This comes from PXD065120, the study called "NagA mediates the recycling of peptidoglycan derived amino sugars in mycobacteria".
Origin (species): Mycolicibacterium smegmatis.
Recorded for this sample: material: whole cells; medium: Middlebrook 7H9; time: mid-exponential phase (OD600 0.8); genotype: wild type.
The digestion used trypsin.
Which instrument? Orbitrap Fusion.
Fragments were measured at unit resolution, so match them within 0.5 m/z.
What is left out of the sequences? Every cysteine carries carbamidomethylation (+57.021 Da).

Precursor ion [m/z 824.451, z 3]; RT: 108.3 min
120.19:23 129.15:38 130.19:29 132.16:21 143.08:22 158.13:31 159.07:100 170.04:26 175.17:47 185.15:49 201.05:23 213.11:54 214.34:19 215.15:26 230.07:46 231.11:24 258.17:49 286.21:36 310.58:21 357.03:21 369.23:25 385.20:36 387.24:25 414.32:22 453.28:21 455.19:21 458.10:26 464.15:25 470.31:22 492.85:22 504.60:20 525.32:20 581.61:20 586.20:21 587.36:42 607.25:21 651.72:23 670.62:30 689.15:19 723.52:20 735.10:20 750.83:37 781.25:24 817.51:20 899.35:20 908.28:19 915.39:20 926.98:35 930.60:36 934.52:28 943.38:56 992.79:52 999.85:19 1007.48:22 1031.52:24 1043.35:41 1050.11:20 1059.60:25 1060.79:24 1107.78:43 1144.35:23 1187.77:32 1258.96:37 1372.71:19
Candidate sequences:
  WAETVGLDVELAKELTESILVR 0.99
Elemental formula: C111H183N27O36
Bonds covered: 10 of 21
Protein match: Fatty acid synthase (MSMEI_4637, I7GCU8)
Stretches of unproven order: W1-A2, E3-T4, V5-V9, T16-V21
Interpreted peaks: y1-NH3 at 158.13 | imm W at 159.07 | y1 at 175.17 | a2 at 230.07 | b2 at 258.17 | b3-H2O or y3-H2O at 369.23 | b3 or y3 at 387.24 | y12(3+) at 458.10 | b4-H2O at 470.31 | b5 or y5 at 587.36 | b11(2+) at 607.25 | y13(2+) at 750.83 | y7 at 817.51 | y8 at 930.60 | y17(2+) or b17(2+) at 943.38 | y18(2+) at 992.79 | y19(2+) or b19(2+) at 1043.35 | y9 at 1059.60 | y20(2+) at 1107.78 | y10 at 1187.77 | y11 at 1258.96